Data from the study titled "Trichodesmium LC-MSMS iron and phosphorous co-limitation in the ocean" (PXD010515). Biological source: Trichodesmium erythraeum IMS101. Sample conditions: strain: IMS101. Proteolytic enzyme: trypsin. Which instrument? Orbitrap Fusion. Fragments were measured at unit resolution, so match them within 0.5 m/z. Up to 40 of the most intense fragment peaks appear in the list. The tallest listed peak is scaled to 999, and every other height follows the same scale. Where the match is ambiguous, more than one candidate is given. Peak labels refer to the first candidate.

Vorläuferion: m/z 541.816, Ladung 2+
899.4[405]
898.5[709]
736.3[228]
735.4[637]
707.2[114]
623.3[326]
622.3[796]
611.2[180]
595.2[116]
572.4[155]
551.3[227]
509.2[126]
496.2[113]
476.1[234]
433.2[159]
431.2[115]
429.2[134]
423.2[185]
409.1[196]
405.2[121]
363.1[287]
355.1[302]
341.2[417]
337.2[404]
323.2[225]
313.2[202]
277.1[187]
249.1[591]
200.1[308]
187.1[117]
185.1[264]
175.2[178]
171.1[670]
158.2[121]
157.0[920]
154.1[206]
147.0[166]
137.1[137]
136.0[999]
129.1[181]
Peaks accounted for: 147.0 y(1), 423.2 y(3), 551.3 y(4), 622.3 y(5), 735.4 y(6), 898.5 y(7), 185.1 b(2), 129.1 y(1)-18, 405.2 y(3)-18, 157.0 a(2), 433.2 a(4), 136.0 Y immonium, 623.3 y(5) 13C, 736.3 y(6) 13C, 899.4 y(7) 13C
Matches:
- ALYLAQYLK (prob. 0.99)
Modified residues: none
Molecular formula: C53H83N11O13
From protein: Transglutaminase-like (Tery_0156, Q11A24)
Protein positions: 503-511
Order not shown by the fragments: A1-L2, Y7-L8